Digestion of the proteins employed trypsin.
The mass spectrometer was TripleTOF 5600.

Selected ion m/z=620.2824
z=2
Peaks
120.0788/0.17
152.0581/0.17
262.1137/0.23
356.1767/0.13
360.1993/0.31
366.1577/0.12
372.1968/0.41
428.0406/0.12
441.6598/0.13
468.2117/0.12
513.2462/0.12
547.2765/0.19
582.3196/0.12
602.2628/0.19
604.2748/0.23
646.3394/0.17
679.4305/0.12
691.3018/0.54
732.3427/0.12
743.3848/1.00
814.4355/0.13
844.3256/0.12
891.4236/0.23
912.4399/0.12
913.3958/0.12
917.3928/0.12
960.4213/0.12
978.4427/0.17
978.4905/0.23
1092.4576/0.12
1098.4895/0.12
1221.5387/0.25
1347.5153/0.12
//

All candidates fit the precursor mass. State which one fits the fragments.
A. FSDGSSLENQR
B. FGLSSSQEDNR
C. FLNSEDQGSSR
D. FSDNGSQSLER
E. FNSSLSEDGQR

Option: E; peptide: FNSSLSEDGQR.

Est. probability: 0.90
Fragment annotation:
360.1993	y3
604.2748	y5
691.3018	y6
891.4236	y8
978.4427	y9
262.1137	b2
960.4213	y9-18
120.0788	Imm-F